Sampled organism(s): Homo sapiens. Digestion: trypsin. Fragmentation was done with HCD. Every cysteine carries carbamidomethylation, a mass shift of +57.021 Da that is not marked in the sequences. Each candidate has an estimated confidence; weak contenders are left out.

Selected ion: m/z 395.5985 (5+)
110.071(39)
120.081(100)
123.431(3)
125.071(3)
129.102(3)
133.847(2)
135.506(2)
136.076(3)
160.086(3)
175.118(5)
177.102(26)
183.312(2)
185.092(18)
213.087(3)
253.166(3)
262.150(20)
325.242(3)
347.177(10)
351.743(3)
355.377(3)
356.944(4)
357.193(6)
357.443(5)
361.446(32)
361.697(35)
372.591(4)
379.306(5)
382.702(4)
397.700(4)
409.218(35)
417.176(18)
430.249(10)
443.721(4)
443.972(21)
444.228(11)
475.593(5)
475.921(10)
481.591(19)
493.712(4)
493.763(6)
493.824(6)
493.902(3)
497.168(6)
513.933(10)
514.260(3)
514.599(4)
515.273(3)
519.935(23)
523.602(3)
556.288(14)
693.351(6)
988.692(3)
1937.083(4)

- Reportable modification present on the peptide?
  Nope.

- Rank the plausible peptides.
  DPGFDLRLEHTHFFSR
Posterior probability: 99%
Other candidates: nothing close

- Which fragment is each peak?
  * 120.081 = immonium F
* 110.071 = immonium H
* 409.218 = y3
* 519.935 = y12³⁺
* 262.150 = y2
* 481.591 = y11³⁺
* 417.176 = b4
* 185.092 = a2
* 556.288 = y4
* 347.177 = y5²⁺
* 693.351 = y5
* 175.118 = y1
* 372.591 = y15⁵⁺
* 397.700 = y6²⁺
* 213.087 = b2